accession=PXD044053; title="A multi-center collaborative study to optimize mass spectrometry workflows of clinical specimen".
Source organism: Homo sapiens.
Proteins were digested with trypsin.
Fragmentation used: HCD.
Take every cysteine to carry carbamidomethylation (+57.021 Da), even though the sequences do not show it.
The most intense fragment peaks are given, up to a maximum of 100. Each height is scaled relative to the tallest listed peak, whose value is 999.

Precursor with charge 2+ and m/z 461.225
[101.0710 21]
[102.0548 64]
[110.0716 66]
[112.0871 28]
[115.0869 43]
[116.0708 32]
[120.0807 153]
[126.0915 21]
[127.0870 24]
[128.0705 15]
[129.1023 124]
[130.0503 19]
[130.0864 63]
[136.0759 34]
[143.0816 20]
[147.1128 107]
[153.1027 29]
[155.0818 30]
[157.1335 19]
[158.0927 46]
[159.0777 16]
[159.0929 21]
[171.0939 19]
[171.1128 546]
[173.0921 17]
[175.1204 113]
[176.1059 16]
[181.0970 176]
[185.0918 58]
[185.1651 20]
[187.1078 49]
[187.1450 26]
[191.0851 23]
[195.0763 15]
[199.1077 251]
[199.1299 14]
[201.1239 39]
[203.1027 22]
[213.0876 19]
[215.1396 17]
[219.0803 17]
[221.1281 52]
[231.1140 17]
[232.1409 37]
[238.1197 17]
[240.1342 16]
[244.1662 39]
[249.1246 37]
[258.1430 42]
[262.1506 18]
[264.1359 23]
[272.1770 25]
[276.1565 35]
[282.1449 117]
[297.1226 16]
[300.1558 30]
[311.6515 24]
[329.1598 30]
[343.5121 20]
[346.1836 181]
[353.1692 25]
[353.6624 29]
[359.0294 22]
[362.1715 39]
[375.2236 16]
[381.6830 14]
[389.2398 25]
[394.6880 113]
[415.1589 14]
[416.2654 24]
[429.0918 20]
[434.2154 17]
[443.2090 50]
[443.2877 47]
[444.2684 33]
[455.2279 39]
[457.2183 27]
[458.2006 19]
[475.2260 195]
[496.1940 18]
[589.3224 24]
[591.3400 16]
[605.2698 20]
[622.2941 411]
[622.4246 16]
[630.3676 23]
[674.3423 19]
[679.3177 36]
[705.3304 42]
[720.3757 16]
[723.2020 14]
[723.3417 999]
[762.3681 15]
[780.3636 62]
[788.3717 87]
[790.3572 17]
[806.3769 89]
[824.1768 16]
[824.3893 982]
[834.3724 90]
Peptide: PTTFENGR [99%]
Share of listed intensity explained: 70%; Protein match: Apolipoprotein D (APOD, P05090); Location: 53-60; Neutral mass: 920.435 Da; Cleavage: one end was not made by the enzyme; Order not fixed by the main ion series: none
Annotated peaks: y6 = 723.34, y7 = 824.39, a2 = 171.11, y5 = 622.29, b2 = 199.11, y4 = 475.23, y3 = 346.18, b2-H2O = 181.10, imm. F = 120.08, b3-H2O = 282.14, y1 = 175.12, y7-H2O = 806.38, imm. E = 102.05, internal TT-H2O = 185.09, internal TF-CO = 221.13, y1-NH3 = 158.09, y6-H2O = 705.33, y6^2 = 362.17, y2 = 232.14, internal TF = 249.12, y3-NH3 = 329.16, b3 = 300.16, y6-NH3^2 = 353.66, imm. R-NH3 = 112.09, y4-H2O = 457.22, y6-H2O^2 = 353.17, y5^2 = 311.65, internal TT = 203.10, y5-NH3 = 605.27, y4-NH3 = 458.20, internal TF-H2O = 231.11, y4^2 = 238.12